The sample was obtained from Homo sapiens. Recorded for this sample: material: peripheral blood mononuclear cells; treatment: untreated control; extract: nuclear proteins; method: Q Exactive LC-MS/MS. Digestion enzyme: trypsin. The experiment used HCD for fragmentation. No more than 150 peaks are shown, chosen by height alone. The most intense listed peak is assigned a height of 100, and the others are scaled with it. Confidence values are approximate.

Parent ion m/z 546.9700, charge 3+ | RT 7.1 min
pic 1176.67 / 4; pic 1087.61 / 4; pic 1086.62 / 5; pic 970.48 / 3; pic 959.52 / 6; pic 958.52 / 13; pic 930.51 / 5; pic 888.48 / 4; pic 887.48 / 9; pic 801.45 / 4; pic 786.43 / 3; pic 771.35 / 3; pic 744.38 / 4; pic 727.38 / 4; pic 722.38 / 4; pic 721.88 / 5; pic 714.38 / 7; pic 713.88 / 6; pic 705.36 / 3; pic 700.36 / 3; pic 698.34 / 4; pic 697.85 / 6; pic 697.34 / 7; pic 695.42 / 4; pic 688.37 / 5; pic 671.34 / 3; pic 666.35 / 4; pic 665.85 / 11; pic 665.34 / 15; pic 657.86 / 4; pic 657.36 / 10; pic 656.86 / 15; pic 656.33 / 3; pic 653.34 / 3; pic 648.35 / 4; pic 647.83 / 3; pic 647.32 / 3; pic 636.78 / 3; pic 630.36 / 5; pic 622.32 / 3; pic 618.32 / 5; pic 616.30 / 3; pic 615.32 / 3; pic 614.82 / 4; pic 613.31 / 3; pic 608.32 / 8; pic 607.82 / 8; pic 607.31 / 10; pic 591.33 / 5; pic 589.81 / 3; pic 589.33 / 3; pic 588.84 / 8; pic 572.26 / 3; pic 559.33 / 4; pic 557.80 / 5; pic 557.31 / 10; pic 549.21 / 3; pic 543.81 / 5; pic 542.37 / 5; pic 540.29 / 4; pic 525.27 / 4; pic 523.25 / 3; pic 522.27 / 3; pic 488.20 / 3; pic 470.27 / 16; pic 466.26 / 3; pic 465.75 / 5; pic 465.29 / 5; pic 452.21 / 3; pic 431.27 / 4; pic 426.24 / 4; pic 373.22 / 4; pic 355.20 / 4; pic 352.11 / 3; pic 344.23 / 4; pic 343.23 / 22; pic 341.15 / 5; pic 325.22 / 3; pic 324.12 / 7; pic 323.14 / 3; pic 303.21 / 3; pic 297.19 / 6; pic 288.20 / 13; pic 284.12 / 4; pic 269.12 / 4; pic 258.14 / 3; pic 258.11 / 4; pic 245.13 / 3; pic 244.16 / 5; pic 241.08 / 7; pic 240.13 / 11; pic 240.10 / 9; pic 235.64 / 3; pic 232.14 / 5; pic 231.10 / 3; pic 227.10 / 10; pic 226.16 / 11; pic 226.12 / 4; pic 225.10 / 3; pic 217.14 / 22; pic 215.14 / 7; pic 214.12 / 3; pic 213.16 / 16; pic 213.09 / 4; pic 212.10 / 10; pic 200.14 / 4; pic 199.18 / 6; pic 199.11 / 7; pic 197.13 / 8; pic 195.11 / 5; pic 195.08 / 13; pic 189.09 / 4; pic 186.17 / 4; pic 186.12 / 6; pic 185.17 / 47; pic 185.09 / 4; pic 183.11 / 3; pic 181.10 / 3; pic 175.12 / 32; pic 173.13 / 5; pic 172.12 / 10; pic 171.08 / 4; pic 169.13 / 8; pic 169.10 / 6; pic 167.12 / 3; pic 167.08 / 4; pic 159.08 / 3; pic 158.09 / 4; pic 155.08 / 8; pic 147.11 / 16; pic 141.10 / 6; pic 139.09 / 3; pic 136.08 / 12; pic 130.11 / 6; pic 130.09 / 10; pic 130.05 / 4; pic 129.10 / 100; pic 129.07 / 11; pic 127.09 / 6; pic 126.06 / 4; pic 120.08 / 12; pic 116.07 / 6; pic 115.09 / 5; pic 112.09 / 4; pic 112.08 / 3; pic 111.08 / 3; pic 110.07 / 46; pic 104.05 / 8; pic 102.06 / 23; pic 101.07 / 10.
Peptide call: IVNPEKATEDAKPVK
Reliability: good, 90%
Elemental formula: C72H123N19O24
Calculated monoisotopic mass: 1637.8988 Da
Mass error: -6.5 ppm
Intensity explained: 33%
Source protein: STAGA complex 65 subunit gamma (SUPT7L, O94864)
Explained peaks: 129.10 [y1-18], 185.17 [a2], 102.06 [imm E], 343.23 [y3], 213.16 [b2], 147.11 [y1], 656.86 [y12^2], 958.52 [y9], 130.09 [y1-17], 657.36 [y12^2 iso1], 887.48 [y8], 714.38 [y13^2 iso1], 130.11 [y1-18 iso1], 959.52 [y9 iso1], 713.88 [y13^2], 297.19 [int. AKP], 341.15 [int. NPE], 543.81 [y10^2], 1086.62 [y10], 355.20 [int. PEK], 344.23 [y3 iso1], 426.24 [int. PEKA], 186.17 [a2 iso1], 648.35 [y12-17^2], 888.48 [y8 iso1], 705.36 [y13-17^2], 786.43 [y7], 325.22 [y3-18], 656.33 [int. PEKATE], 323.14 [int. NPE-18]